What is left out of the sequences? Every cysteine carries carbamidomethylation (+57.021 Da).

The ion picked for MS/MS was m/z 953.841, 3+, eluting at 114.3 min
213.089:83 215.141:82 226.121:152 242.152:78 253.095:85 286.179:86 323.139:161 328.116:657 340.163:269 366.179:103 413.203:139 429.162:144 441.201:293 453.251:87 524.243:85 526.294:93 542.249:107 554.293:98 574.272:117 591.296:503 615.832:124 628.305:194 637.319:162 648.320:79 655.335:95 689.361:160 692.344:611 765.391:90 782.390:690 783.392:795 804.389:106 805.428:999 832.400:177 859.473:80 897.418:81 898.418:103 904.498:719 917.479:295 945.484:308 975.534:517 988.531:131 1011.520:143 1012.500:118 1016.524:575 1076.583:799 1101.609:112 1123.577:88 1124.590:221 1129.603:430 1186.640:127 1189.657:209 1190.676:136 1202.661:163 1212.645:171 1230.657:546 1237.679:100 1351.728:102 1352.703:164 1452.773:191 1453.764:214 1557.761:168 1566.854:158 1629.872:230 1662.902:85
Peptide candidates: {"LRDQDFGLALTPDDLLTAVITPTMSR": "99%"}
Formula: C125H207N33O41S
Theoretical neutral mass: 2858.4848 Da
Explained intensity: 61%
Bonds covered: 14 of 25
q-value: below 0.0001
Protein match: Heat shock protein hsp20.1 (Hsp20.1, Q5R1P6)
Organism: Bombyx mori
Neutral mass: 2858.501 Da
Labelled peaks:
y7	805.428
y10	1076.583
y8	904.498
int. PDD	328.116
y6	692.344
b9	1016.524
b11	1230.657
y9	975.534
y5	591.296
b10	1129.603
b8	945.484
int. PDDL	441.201
y15	1629.872
y11	1189.657
b5	628.305
b7	832.400
b11-H2O	1212.645
b14	1557.761
a11	1202.661
int. TPDD	429.162
a9	988.531
b11++	615.832
y5-NH3	574.272
a10	1101.609
int. PDDLLT	655.335
int. ALT	286.179
int. PD	213.089
int. LT	215.141
int. GLA	242.152

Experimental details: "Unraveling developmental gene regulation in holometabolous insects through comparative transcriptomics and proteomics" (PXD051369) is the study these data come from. Source species: Bombyx mori. The sample: material: whole animal; time: egg, freshly laid (white); stage: egg. The digesting enzyme was trypsin. These are HCD spectra acquired on Orbitrap Exploris 480.